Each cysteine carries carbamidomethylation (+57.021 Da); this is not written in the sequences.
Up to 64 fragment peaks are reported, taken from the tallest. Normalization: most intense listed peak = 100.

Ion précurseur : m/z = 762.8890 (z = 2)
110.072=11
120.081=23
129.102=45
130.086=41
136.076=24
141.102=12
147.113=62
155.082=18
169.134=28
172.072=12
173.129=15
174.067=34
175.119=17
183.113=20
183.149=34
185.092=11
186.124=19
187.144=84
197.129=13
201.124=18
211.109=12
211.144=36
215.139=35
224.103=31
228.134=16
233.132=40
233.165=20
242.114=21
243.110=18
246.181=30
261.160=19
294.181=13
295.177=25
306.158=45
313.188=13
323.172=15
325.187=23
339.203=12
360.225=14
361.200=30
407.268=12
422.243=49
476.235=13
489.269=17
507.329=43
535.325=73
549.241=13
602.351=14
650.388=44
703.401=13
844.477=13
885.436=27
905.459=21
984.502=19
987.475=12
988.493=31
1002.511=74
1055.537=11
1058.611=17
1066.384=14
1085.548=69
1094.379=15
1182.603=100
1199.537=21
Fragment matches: 147.113 y1, 246.181 y2, 476.235 y4, 885.436 y7, 984.502 y8, 1055.537 y9, 228.134 b2, 129.102 y1-H2O, 130.086 y1-NH3, 211.109 b2-NH3, 120.081 immonium F, 136.076 immonium Y
Suggested sequence: INGNAAVFYVDDVK (confidence 99%)
PTMs: none
Formula: C69H105N17O22
Calculated mass: 1523.7620 Da
Mass error: +0.9 ppm
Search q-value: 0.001
Source protein: Nuclear RNA export factor 1 (LOC118267405, A0A2H1V3Z6)
Position in protein: 138-151
Organism: Spodoptera frugiperda
Measured neutral mass: 1523.763 Da

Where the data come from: Species in the dataset: Spodoptera frugiperda and Trichoplusia ni. The sample: strain: Sf21; material: cells; extract: tryptic peptides, high pH reversed-phase prefractionated; method: MaxQuant Andromeda peak list, HCD FTMS. Proteolytic enzyme: trypsin. Fragment peaks have been charge-reduced to 1+ wherever their charge could be determined.